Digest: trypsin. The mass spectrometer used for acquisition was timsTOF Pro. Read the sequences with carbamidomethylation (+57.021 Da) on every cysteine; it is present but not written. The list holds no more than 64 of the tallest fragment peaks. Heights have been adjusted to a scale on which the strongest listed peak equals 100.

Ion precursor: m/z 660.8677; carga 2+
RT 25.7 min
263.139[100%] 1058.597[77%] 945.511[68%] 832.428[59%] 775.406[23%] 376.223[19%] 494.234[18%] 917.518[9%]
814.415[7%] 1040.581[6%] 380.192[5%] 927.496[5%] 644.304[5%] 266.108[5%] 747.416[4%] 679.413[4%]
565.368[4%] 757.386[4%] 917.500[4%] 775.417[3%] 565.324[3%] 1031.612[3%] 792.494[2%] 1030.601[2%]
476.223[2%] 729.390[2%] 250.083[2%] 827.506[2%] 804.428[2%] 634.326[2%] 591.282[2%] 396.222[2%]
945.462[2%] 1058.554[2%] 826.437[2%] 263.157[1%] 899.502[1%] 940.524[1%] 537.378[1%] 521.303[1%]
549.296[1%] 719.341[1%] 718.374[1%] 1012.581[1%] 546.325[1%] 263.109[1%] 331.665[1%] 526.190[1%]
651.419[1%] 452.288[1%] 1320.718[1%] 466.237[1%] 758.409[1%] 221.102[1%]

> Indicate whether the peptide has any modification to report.
No modifications to list.

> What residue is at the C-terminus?
Phenylalanine [F].

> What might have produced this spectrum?
EHINPALGILPF
Certainty: 99%
Alternatives: nothing close

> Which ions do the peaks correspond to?
y(2)	263.139
b(6)(2+)	331.665
y(3)	376.223
b(3)	380.192
INPA internal	396.222
PALGI internal	452.288
a(4)	466.237
b(4)-18	476.223
b(4)	494.234
y(5)	546.325
PALGIL internal	565.368
b(5)	591.282
a(7)	747.416
b(7)	775.406
a(8)	804.428
b(8)-18	814.415
y(8)	827.506
b(8)	832.428
a(9)	917.518
b(9)-18	927.496
b(9)	945.511
a(10)	1030.601
b(10)-18	1040.581
b(10)	1058.597
precursor	1320.718